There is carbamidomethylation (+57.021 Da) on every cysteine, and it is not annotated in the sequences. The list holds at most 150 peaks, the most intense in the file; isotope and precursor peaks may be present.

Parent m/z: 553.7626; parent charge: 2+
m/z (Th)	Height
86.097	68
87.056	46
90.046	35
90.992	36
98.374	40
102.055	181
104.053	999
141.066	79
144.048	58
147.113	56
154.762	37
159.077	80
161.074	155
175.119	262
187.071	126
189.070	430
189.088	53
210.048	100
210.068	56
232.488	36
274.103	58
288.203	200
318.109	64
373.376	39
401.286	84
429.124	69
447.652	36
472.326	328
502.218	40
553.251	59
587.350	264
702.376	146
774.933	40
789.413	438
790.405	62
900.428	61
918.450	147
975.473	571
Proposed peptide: MGESDDAILR
ID confidence: very strong
Alternative assignments: none close
Modifications: none
Calculated monoisotopic mass: 1105.5074 Da
Backbone bonds with an ion: 9 of 9
Measured neutral mass: 1105.511 Da
Residues whose order the peaks leave open: none
Interpreted peaks: 86.097 immonium L/I, 102.055 immonium E, 104.053 immonium M, 159.077 internal GE-CO, 161.074 a2+, 175.119 y1+, 187.071 internal GE, 189.070 b2+, 274.103 internal GES, 288.203 y2+, 318.109 b3+, 401.286 y3+, 472.326 y4+, 587.350 y5+, 702.376 y6+, 789.413 y7+, 918.450 y8+, 975.473 y9+

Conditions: The study covers Caenorhabditis elegans and Homo sapiens. enzyme=trypsin. Instrument and fragmentation method: Q Exactive HF, HCD.